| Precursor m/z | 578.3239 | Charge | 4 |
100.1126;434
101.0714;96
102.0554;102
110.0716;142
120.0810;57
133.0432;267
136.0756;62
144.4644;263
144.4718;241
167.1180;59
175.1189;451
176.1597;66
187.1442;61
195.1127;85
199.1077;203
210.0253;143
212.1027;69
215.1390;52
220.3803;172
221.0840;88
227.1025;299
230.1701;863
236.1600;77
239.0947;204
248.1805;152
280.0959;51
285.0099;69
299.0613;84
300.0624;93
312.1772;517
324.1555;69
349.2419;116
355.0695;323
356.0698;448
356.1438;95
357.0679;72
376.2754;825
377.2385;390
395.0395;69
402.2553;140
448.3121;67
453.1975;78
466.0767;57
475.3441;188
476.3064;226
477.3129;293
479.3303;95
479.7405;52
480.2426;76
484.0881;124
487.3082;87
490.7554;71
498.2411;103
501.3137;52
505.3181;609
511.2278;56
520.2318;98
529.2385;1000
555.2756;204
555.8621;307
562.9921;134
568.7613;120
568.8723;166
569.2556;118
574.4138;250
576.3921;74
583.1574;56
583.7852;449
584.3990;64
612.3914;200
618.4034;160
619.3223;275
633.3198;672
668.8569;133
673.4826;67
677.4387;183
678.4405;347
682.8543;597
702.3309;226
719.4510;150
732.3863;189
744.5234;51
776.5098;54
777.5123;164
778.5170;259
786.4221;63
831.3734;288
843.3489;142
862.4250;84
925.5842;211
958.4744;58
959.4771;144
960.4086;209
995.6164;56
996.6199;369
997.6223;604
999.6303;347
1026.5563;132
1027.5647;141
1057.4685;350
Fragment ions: 376.2754 y1, 505.3181 y2, 618.4034 y3, 719.4510 y4, 786.4221 b5, 490.7554 b7(2+), 555.2756 b8(2+), 583.7852 b9(2+), 633.3198 b10(2+), 682.8543 b11(2+), 732.3863 b12(2+), 487.3082 y2-18, 101.0714 Imm-Q, 102.0554 Imm-E, 110.0716 Imm-H, 230.1701 cleaved tag
Ranking:
  [TMT6plex]-IAEQDGHEGVVVQTLEK[TMT6plex] - 0.99
Formula: C95[13C]8H170N24[15N]2O33 | Precursor error: +1.4 ppm | Explained intensity: 26% | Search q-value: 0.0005 | Measured neutral mass: 2309.266 Da

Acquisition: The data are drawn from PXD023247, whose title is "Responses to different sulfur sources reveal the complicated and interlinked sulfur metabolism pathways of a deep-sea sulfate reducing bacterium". The specimen is from Oceanidesulfovibrio marinus. Sample conditions: run type: fraction series; strain: CS1; material: cells. Protease: trypsin. The fragmentation method was HCD, and the measurements were made on Q Exactive Plus.